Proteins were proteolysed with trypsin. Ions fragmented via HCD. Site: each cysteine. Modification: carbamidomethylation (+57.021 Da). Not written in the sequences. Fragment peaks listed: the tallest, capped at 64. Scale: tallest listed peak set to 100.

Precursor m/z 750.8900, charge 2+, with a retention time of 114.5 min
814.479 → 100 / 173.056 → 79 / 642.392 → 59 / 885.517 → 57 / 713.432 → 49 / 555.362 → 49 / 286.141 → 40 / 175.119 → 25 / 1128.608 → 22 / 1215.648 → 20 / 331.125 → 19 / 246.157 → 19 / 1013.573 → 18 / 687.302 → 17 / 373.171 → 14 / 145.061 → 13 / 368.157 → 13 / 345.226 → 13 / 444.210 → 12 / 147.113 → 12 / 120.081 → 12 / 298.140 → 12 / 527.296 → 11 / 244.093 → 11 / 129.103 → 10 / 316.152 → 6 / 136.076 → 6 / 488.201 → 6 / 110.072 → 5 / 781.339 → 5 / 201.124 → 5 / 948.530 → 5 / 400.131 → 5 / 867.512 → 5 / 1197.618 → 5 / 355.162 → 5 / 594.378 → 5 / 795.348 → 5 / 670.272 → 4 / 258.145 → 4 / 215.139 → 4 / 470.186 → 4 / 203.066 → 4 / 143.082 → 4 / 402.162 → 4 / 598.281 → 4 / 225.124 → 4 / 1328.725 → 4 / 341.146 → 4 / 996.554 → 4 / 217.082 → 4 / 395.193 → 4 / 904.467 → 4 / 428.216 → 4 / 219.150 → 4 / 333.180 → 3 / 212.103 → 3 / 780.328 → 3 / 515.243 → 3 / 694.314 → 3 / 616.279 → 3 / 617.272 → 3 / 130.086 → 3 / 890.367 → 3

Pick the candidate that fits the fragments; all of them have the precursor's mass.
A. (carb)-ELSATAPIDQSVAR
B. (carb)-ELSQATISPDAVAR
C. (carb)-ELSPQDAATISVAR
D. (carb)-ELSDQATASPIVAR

Answer D: (carb)-ELSDQATASPIVAR.

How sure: near certain, 99%
Peak assignments:
ion	m/z
y1	175.12
y2	246.16
y3	345.23
y5	555.36
y6	642.39
y7	713.43
y8	814.48
y9	885.52
y10	1013.57
y11	1128.61
y12	1215.65
y13	1328.73
b1	173.06
b2	286.14
b3	373.17
b4	488.20
b6	687.30
y9-H2O	867.51
y10-NH3	996.55
y12-H2O	1197.62
b3-H2O	355.16
b4-H2O	470.19
b6-NH3	670.27
a1	145.06
a2	258.15
int. LS	201.12
int. SD	203.07
int. DQ	244.09
int. LSD-H2O	298.14
int. LSD	316.15
int. SDQ	331.13
int. SDQA	402.16
int. LSDQ	444.21